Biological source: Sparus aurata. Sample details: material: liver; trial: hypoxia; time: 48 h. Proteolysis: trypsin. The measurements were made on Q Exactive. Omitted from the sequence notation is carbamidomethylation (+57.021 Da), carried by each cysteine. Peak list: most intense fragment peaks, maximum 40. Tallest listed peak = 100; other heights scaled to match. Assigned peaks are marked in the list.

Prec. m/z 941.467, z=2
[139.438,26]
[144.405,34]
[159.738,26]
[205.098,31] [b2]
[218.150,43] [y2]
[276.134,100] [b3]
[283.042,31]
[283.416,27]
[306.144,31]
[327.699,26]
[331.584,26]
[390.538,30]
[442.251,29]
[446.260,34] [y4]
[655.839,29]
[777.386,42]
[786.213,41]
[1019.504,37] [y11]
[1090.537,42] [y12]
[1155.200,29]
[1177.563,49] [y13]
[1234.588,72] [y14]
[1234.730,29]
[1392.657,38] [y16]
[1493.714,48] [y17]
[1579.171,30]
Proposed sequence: FGALTSAGSAGSVGSADVEAK (prob. 0.99)
Modifications: none
Molecular formula: C79H128N22O31
Calculated mass: 1880.9116 Da
Share of listed intensity explained: 50%
Bond coverage: 10 of 20
From protein: SAP domain containing ribonucleoprotein (sarnp, A0A671UZD7)
Observed mass: 1880.919 Da